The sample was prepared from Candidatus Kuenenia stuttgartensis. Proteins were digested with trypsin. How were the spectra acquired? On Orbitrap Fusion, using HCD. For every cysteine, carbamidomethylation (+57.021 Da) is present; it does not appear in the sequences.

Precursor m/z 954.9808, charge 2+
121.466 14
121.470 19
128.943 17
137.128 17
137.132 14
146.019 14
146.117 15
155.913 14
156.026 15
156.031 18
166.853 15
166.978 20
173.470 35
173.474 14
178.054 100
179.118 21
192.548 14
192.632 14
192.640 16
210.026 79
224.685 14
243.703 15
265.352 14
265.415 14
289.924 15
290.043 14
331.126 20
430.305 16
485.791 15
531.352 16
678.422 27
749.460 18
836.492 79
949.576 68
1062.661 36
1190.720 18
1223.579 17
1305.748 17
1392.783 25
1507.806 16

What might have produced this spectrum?
ADSQDSDQLLSAFTGLLK
Confidence in the match: 0.99

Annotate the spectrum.
430.305 (y4); 531.352 (y5); 678.422 (y6); 749.460 (y7); 836.492 (y8); 949.576 (y9); 1062.661 (y10); 1190.720 (y11); 1305.748 (y12); 1392.783 (y13); 1507.806 (y14); 331.126 (int(DSQ))